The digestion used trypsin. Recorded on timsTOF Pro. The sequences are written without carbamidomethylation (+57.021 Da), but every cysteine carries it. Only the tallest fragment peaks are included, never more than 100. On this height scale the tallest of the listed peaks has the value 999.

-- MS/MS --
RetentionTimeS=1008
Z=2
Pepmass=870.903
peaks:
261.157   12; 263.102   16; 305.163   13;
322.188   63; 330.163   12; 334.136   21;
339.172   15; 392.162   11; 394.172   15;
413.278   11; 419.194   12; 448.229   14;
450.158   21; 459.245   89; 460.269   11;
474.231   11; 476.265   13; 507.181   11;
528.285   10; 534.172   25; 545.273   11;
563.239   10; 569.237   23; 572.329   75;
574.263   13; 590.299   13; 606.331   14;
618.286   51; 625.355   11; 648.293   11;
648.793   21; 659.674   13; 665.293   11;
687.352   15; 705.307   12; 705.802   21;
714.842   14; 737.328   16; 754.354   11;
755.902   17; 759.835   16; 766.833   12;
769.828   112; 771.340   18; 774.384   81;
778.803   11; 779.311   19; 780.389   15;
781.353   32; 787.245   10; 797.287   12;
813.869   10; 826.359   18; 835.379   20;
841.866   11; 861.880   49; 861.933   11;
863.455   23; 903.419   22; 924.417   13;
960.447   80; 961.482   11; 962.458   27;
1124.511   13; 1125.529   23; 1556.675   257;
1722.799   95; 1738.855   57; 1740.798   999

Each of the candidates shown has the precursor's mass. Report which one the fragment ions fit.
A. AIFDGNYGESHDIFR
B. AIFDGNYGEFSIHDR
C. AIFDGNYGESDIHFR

Candidate C, AIFDGNYGESDIHFR.

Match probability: 99%
Peak labels: 1740.798 is precursor | 1556.675 is y13 | 769.828 is y13-H2O++ | 459.245 is y3 | 774.384 is y6 | 960.447 is y8 | 572.329 is y4 | 322.188 is y2 | 618.286 is b6 | 861.880 is precursor-H2O++ | 781.353 is b7 | 903.419 is y7 | 450.158 is internal-DGNY | 835.379 is y14++ | 687.352 is y5 | 305.163 is y2-NH3 | 705.307 is y12++